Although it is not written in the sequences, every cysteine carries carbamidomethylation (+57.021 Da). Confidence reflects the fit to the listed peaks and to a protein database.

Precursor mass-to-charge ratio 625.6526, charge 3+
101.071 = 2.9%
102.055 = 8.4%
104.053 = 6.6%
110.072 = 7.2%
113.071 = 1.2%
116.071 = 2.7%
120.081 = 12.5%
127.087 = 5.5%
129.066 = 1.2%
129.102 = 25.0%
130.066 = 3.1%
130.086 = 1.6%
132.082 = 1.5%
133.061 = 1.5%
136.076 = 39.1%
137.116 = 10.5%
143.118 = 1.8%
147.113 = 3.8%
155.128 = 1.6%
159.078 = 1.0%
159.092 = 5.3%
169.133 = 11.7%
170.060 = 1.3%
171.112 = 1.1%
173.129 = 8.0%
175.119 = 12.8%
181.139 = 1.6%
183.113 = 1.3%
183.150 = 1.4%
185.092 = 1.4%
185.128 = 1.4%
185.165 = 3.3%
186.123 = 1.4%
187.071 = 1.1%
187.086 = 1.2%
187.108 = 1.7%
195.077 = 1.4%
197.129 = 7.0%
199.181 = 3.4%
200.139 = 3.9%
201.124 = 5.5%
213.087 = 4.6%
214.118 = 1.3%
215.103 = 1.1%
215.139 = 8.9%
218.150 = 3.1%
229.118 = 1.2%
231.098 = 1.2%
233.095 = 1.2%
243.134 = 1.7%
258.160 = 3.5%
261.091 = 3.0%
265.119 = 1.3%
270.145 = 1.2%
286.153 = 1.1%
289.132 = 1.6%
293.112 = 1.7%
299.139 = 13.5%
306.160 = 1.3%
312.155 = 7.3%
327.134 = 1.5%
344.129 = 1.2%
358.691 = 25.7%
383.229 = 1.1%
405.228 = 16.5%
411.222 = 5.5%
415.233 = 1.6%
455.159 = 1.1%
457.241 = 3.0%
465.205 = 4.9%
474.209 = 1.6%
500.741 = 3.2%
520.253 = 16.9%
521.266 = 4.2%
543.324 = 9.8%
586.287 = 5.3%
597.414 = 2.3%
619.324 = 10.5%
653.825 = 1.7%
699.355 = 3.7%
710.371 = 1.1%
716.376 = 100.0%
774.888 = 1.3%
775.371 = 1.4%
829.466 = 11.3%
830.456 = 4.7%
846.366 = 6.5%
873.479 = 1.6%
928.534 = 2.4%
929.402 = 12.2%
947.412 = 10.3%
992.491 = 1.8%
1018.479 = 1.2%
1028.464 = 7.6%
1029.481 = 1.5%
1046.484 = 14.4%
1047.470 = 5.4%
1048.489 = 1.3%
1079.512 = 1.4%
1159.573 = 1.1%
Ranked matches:
1. AKGAEEMETVIPVDVMR: 0.99
Matched intensity: 63% | Measured neutral mass: 1873.936 Da | Order taken from the database: A1-K2, G3-E5, M7-E8
Annotated peaks: int. GA-CO = 101.07 | imm(E) = 102.06 | imm(M) = 104.05 | b3-H2O++ = 120.08 | int. GA = 129.07 | int. PV-CO = 169.13 | int. TV-CO = 173.13 | y1+ = 175.12 | b2-NH3+ = 183.11 | int. KG = 186.12 | int. VD-CO = 187.11 | int. PV = 197.13 | b2+ = 200.14 | int. TV = 201.12 | int. ET-H2O = 213.09 | int. VD = 215.10 | int. ET = 231.10 | int. EM-CO = 233.10 | int. EM = 261.09 | y2-NH3+ = 289.13 | y2+ = 306.16 | int. PVD = 312.16 | y6++ = 358.69 | y3+ = 405.23 | int. PVDV = 411.22 | y7++ = 415.23 | b5+ = 457.24 | b9-H2O++ = 465.21 | b9++ = 474.21 | y4+ = 520.25 | b6+ = 586.29 | y5+ = 619.32 | y6-NH3+ = 699.36 | y6+ = 716.38 | y7+ = 829.47 | b8+ = 846.37 | y8+ = 928.53 | b9-H2O+ = 929.40 | b9+ = 947.41 | b10-H2O+ = 1028.46 | b10+ = 1046.48 | b11+ = 1159.57

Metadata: Sampled organism(s): Homo sapiens. Recorded for this sample: strain: MCF-7; material: cell lysate; method: SILAC, Q Exactive; silac pair: MCF-7 vs MCF-7 control. These are HCD spectra.